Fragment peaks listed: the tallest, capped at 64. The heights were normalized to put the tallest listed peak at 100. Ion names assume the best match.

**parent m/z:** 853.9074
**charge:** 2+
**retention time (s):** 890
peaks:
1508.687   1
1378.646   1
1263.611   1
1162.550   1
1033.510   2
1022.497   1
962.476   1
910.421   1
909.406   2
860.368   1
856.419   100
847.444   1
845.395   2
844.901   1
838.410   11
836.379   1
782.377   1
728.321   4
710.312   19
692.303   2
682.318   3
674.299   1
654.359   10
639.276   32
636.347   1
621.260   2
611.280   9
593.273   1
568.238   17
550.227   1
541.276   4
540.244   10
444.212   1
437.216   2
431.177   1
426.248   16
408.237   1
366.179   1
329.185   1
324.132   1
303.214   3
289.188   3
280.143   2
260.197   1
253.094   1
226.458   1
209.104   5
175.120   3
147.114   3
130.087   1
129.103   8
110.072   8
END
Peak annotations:
129.103	y1-H2O
130.087	y1-NH3
147.114	y1
260.197	y2
329.185	b3
444.212	b4
674.299	b6
728.321	b7-NH3
844.901	precursor-H2O(2+)
845.395	precursor-NH3(2+)
847.444	y8
860.368	b8
962.476	y9
1033.510	y10
1162.550	y11
1263.611	y12
1378.646	y13
Potential peptides:
1. KAEDTEADTAEQSAIK (0.90)
Modified residues: none
Mass error: -0.2 ppm
Cleavages seen: 8 of 15
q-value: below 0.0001
Neutral mass: 1705.800 Da
Residues the ladder does not order: K1-E3, T9-A14

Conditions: Digest: trypsin. The fragmentation method was HCD.